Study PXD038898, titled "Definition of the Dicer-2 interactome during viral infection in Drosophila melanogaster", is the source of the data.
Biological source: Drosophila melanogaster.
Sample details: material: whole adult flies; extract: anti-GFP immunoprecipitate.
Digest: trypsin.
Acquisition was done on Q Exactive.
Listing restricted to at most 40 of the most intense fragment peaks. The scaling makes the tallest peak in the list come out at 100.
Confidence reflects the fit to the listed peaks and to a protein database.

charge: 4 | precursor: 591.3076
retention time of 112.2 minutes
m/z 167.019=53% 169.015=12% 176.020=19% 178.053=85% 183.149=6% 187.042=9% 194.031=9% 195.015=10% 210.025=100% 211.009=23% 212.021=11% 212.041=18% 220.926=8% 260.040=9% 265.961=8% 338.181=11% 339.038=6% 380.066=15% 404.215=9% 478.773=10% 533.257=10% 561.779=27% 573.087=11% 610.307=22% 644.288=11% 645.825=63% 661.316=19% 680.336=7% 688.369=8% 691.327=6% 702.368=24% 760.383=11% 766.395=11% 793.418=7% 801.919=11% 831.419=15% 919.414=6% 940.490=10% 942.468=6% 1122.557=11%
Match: RLEAELGSHEPAIQAVQEAGEK
Estimated probability: 0.90
Chemical formula: C100H164N30O36
Calculated monoisotopic mass: 2361.1925 Da
Mass error: +3.7 ppm
Share of listed intensity explained: 33%
Backbone bonds with an ion: 9 of 21
From protein: Spectrin alpha chain (alpha-Spec, P13395)
Species: Drosophila melanogaster
Order taken from the database: R1-E10, A19-K22
Fragment annotation: 404.215 = y4, 533.257 = y5 +E, 661.316 = y6 +Q, 760.383 = y7 +V, 831.419 = y8 +A, 1122.557 = b10, 561.779 = b10(2+), 610.307 = b11(2+) +P, 645.825 = b12(2+) +A, 702.368 = b13(2+) +I, 766.395 = b14(2+) +Q, 801.919 = b15(2+) +A, 644.288 = y6-17